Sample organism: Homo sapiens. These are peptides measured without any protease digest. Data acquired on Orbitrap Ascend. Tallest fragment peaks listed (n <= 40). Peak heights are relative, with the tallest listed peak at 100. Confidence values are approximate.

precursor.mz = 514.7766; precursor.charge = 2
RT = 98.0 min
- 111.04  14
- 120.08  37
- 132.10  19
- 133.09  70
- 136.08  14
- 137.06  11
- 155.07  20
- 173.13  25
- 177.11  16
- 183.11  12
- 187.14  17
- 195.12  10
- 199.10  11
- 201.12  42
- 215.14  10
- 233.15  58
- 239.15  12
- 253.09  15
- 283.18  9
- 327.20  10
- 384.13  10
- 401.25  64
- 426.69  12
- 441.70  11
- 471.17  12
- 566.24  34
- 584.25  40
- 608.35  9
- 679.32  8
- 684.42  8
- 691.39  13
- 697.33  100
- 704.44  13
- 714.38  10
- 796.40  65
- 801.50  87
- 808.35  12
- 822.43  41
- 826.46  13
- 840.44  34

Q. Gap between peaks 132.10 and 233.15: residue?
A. The gap is 101.05, which matches threonine (T), residue mass 101.05.

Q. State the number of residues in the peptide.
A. Peptide length = 9 residues.

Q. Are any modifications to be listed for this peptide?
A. Negative.

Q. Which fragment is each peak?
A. 132.10 is y1+ +I; 233.15 is y2+ +T; 253.09 is b2+ +DH; 384.13 is b3+ +M; 471.17 is b4+ +S; 584.25 is b5+ +L; 697.33 is b6+ +I; 796.40 is b7+ +V; 215.14 is y2-H2O+; 566.24 is b5-H2O+; 679.32 is b6-H2O+

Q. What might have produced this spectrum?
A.
1. DHMSLIVTI | 99%

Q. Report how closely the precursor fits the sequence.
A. The computed m/z is 514.7759; the error is therefore +1.4 ppm.

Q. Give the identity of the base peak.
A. The ion b6+ accounts for m/z 697.33: the first 6 residues (DHMSLI), charge 1+.

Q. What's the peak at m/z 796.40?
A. m/z 796.40 represents b7+, namely the first 7 residues (DHMSLIV), charge 1+.